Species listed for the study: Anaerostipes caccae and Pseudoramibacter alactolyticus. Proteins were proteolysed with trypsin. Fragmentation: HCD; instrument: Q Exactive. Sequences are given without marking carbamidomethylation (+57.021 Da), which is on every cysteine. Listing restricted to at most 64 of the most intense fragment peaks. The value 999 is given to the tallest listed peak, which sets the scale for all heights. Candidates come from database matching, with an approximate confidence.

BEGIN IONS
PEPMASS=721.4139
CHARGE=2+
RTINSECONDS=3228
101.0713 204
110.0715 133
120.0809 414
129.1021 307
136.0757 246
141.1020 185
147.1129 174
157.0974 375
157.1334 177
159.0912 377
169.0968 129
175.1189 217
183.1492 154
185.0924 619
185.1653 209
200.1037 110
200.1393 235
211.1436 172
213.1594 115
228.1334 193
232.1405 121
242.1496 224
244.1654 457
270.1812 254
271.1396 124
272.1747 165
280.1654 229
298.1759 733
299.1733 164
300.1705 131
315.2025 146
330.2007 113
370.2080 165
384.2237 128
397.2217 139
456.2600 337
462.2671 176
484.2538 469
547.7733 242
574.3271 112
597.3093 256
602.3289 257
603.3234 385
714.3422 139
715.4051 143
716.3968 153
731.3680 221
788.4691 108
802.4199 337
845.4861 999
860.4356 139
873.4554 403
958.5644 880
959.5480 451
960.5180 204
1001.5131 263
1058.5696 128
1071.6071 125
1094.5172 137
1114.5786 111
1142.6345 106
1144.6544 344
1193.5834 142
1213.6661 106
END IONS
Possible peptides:
* SPLWIGGGVIFAPK, probability 99%
Chemical formula: C71H108N16O16
Error: +0.2 ppm
Explained intensity: 57%
Protein's organism: Pseudoramibacter alactolyticus
Order taken from the database: S1-P2, G7-I10
Peak identities: imm(F) (120.0809), y1-H2O (129.1021), internal AP-CO (141.1020), y1 (147.1129), a2 (157.0974), imm(W) (159.0912), internal AP (169.0968), internal PL-CO (183.1492), b2 (185.0924), internal VI-CO (185.1653), internal PL (211.1436), internal VI (213.1594), internal IGG (228.1334), y2 (244.1654), a3 (270.1812), internal GGGV (271.1396), internal LW-CO (272.1747), b3-H2O (280.1654), b3 (298.1759), internal LW (300.1705), y3 (315.2025), internal PLW (397.2217), a4 (456.2600), y4 (462.2671), b4 (484.2538), y8 (788.4691), y9 (845.4861), y10 (958.5644), y11 (1144.6544)